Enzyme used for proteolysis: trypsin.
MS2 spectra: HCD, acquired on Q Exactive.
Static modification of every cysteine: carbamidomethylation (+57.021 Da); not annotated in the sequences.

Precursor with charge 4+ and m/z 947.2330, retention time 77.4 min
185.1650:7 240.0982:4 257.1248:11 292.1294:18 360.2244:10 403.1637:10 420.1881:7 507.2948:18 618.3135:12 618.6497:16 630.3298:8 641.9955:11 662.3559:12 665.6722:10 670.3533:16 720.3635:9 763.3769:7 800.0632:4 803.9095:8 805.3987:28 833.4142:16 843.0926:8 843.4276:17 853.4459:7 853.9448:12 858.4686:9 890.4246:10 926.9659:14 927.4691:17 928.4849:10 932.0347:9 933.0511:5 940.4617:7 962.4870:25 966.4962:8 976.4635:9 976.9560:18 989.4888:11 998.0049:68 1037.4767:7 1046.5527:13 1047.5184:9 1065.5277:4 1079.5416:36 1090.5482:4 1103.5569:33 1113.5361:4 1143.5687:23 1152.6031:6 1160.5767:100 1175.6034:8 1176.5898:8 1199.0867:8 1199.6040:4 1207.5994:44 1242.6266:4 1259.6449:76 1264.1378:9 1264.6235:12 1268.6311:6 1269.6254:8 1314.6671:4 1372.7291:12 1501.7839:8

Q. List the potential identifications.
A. VINKDEYYSRPLQVM(+15.99)AAYQQIVGGVNYYFNVK
Confidence: confident

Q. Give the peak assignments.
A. a2 = 185.1650 | int QQ = 257.1248 | int YQ = 292.1294 | y3 = 360.2244 | int YQQ = 420.1881 | y4 = 507.2948 | b15^3 = 618.3135 | b15^3+i = 618.6497 | y11^2 = 630.3298 | b16^3 = 641.9955 | b17^3 = 665.6722 | y5 = 670.3533 | b13^2 = 803.9095 | b20^3 = 805.3987 | y6 = 833.4142 | b21^3 = 843.0926 | b21^3+i = 843.4276 | b14^2 = 853.4459 | b14^2+i = 853.9448 | b15^2 = 926.9659 | b15^2+i = 927.4691 | b16^2 = 962.4870 | b17-NH3^2 = 989.4888 | b17^2 = 998.0049 | b18^2 = 1079.5416 | y19^2 = 1090.5482 | y9 = 1103.5569 | b19^2 = 1143.5687 | y10 = 1160.5767 | b20-NH3^2 = 1199.0867 | b20^2 = 1207.5994 | y11-NH3 = 1242.6266 | y11 = 1259.6449 | b21^2 = 1264.1378 | b10 = 1268.6311 | b10+i = 1269.6254 | y12 = 1372.7291

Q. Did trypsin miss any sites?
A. 1; cleavage was missed after K4.

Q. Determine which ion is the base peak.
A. The ion y10 accounts for m/z 1160.5767: the last 10 residues (GGVNYYFNVK), charge 1+.

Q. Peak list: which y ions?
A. y3, y4, y5, y6, y9, y10, y11, y12 and y19.